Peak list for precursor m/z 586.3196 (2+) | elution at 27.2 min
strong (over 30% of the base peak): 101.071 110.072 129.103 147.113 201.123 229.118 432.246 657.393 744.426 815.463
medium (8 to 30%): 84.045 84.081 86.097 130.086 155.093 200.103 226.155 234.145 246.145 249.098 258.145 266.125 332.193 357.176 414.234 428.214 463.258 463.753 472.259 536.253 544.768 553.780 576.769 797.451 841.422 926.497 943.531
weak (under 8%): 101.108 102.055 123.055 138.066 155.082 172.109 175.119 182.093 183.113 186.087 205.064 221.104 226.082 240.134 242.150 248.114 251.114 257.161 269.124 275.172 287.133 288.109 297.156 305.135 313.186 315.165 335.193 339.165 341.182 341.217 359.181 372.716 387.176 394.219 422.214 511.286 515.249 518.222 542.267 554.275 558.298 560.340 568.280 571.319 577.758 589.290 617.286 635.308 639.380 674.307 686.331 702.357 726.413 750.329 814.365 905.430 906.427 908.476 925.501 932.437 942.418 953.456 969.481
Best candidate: DLQASPKPTSK
Probability: 99%
Alternatives: nothing close
Calculated mass: 1170.6245 Da; Precursor error: +0.2 ppm; Protein: Signal-induced proliferation-associated 1-like protein 1 (Sipa1l1, Q8C0T5)
Matched peaks: 147.113 y1 +K; 234.145 y2 +S; 335.193 y3 +T; 432.246 y4 +P; 560.340 y5 +K; 657.393 y6 +P; 744.426 y7 +S; 372.716 y7^2; 815.463 y8 +A; 229.118 b2 +DL; 357.176 b3 +Q; 428.214 b4 +A; 515.249 b5 +S; 129.103 y1-H2O; 130.086 y1-NH3; 414.234 y4-H2O; 639.380 y6-H2O; 726.413 y7-H2O; 797.451 y8-H2O; 926.497 y9-NH3; 463.258 y9-H2O^2; 463.753 y9-NH3^2; 339.165 b3-H2O; 201.123 a2; 172.109 internal QA-CO; 200.103 internal QA; 226.155 internal PK; 242.150 internal LQ; 269.124 internal QAS-H2O; 287.133 internal QAS; 313.186 internal LQA; 511.286 internal PKPTS; 84.045 immonium Q-NH3; 84.081 immonium K-NH3; 86.097 immonium L/I; 101.071 immonium Q; 101.108 immonium K

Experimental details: Organism: Mus musculus. Sample conditions: material: whole brain lysate immunoprecipitate; treatment: anti-Gαo IP, GTPγS; dose: 100 µM nucleotide; extract: gel plug in-gel tryptic digest. Proteolytic enzyme: trypsin. The measurements were made on Q Exactive Plus.